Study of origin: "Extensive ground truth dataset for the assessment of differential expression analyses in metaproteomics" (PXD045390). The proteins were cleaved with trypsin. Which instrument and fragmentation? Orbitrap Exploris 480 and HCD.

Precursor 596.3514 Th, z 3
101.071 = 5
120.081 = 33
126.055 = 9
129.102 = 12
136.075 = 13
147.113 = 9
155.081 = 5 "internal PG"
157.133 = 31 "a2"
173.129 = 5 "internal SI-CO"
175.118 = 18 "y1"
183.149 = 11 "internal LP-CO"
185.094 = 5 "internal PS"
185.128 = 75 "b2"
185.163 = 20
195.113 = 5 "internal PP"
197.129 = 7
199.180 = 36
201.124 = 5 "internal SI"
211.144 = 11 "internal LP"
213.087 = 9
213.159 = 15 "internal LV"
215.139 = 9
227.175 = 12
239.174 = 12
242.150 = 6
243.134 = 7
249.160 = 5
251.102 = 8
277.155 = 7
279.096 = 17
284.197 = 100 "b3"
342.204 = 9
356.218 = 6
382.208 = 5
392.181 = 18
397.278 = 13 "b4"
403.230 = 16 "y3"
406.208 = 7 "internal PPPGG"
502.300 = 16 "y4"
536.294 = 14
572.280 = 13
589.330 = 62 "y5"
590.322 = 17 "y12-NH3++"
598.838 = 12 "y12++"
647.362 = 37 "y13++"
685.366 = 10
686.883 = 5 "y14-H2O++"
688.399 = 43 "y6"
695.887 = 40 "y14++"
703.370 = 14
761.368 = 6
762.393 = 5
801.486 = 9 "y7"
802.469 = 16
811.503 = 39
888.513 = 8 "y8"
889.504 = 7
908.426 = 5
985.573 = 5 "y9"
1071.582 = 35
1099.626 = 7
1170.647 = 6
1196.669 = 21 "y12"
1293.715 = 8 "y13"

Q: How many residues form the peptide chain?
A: 18 residues in total.

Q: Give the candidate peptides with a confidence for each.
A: ALVLPPPGGPSIVSVVER, almost certain, 99%

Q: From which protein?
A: Cellulose biosynthesis protein BcsN (RL1645, Q1MIS0, Rhizobium johnstonii), residues 25 to 42 (other genes whose proteins hold it: 9).

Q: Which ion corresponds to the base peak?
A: The ion b3 accounts for m/z 284.197: the first 3 residues (ALV), charge 1+.